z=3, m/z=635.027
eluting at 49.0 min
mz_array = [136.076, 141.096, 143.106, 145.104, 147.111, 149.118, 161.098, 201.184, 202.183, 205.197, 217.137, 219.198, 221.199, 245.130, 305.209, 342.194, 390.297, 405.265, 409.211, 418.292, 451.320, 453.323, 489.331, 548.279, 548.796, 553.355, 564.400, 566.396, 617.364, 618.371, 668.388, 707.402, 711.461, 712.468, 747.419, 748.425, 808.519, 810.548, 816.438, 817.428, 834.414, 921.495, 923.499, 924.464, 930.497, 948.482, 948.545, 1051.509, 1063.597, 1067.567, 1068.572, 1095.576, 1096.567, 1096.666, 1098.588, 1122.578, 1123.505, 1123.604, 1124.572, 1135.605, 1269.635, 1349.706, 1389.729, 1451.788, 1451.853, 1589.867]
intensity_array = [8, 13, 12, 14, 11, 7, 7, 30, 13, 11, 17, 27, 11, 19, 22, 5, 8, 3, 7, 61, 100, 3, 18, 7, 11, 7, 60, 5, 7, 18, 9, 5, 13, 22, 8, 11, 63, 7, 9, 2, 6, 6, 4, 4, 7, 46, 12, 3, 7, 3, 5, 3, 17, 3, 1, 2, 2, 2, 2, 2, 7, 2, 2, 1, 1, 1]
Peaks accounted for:
y1	451.320
y2	564.400
y3	711.461
y4	808.519
b1	418.292
b2	489.331
b3	618.371
b4	747.419
b6	948.482
b7	1095.576
b5-H2O	816.438
b6-H2O	930.497
a1	390.297
a7	1067.567
intact tag	305.209
Ranking:
1) [iTRAQ8plex]-IAEESNFPFIK[iTRAQ8plex]	0.99
Chemical formula: C75[13C]14H139N19[15N]2O24
Monoisotopic mass: 1902.0712 Da
Bond coverage: 9 of 10
Source protein: Vesicle-fusing ATPase (NSF, P46459)

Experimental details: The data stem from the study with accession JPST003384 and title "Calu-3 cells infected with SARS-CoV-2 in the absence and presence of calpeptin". Material from Homo sapiens was analysed. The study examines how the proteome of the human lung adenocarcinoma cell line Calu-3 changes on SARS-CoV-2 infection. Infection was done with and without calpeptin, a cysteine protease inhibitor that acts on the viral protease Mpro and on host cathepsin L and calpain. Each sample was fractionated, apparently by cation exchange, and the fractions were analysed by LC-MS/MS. Sample conditions: strain: Calu-3; material: cells. Enzymatic digestion was performed using trypsin. The mass spectrometer was TripleTOF 5600.